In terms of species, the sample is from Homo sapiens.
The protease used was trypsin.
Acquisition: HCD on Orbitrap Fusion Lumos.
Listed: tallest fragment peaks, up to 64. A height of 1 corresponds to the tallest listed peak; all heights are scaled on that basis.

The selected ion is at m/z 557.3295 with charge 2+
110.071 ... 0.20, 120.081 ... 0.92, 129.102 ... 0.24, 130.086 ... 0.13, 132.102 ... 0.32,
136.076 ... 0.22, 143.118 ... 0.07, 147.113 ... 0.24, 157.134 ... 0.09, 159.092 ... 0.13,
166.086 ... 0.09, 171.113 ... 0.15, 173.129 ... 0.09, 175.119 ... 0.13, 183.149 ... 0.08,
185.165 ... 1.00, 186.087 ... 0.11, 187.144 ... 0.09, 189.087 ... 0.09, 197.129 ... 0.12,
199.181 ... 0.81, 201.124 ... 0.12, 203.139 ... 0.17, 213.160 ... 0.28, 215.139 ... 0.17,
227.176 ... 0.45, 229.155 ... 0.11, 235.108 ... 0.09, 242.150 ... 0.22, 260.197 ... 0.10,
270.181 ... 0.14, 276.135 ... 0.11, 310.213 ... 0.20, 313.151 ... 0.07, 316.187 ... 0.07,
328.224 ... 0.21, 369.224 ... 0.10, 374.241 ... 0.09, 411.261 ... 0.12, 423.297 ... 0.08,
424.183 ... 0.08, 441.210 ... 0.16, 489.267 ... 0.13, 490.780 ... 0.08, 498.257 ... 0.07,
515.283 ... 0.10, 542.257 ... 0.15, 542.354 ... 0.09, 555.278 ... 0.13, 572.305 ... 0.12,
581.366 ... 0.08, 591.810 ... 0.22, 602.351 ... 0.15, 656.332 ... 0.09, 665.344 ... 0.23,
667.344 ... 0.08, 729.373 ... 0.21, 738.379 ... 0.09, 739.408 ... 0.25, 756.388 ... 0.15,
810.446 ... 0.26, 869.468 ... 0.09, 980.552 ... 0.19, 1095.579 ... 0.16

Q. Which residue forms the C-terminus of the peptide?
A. Leucine or isoleucine [L/I].

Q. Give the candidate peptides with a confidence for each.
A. IITLTGPTNAI, confident

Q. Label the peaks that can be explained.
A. 199.181: a2, 227.176: b2, 132.102: y1, 328.224: b3, 310.213: b3-18, 203.139: y2, 555.278: y6-17, 572.305: y6, 515.283: y5, 656.332: y7-17, 869.468: y9-18, 542.354: b5, 581.366: b6-18, 423.297: b4-18, 313.151: internal PTN, 498.257: y5-17, 316.187: internal TLT

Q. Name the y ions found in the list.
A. y1, y2, y5 and y6.

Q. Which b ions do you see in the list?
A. b2, b3 and b5.